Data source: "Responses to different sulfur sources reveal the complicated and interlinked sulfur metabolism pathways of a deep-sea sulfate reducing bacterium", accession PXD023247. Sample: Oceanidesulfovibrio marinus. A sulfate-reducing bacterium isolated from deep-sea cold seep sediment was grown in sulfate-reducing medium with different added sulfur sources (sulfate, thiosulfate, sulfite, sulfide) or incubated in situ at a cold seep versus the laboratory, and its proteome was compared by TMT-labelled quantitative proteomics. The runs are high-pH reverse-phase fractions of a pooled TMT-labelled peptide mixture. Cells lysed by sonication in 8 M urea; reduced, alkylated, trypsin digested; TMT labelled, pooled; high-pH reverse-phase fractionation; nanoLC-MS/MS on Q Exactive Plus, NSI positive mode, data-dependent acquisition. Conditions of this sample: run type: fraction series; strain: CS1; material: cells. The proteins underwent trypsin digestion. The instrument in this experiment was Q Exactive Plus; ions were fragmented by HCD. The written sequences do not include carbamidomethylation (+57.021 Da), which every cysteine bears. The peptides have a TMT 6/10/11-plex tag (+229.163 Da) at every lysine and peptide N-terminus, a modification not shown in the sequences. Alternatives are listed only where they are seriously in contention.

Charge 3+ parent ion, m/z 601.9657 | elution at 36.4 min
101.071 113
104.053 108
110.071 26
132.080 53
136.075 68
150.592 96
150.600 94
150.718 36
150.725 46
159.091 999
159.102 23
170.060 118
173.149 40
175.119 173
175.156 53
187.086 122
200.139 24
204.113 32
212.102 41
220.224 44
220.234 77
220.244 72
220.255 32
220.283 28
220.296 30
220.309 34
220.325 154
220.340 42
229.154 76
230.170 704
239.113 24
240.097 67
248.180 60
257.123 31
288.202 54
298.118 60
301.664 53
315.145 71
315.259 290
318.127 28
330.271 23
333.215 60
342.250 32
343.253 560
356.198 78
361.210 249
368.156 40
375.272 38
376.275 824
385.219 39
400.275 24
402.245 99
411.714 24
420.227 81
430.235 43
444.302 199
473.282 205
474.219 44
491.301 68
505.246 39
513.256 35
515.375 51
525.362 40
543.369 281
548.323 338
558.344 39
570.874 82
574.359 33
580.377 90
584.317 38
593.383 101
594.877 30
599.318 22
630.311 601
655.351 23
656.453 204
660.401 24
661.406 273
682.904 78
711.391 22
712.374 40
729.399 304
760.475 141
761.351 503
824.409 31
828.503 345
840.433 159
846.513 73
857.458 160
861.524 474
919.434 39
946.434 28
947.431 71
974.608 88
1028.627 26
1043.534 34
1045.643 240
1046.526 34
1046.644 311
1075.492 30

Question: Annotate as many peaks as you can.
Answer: y1+ (175.119), y2+ (288.202), y3+ (402.245), y4+ (473.282), y6+ (729.399), y7+ (857.458), y8+ (1043.534), b1+ (361.210), b4+ (630.311), b5+ (761.351), b6+ (947.431), b7+ (1075.492), y3-NH3+ (385.219), y5-NH3+ (584.317), y6-NH3+ (712.374), y7-NH3+ (840.433), a1+ (333.215), a6+ (919.434), imm Q (101.071), imm M (104.053), imm W (159.091), tag ion (230.170)

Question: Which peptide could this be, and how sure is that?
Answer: MPGDMWQQQANLR (99%)

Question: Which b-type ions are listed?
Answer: b1, b4, b5, b6 and b7.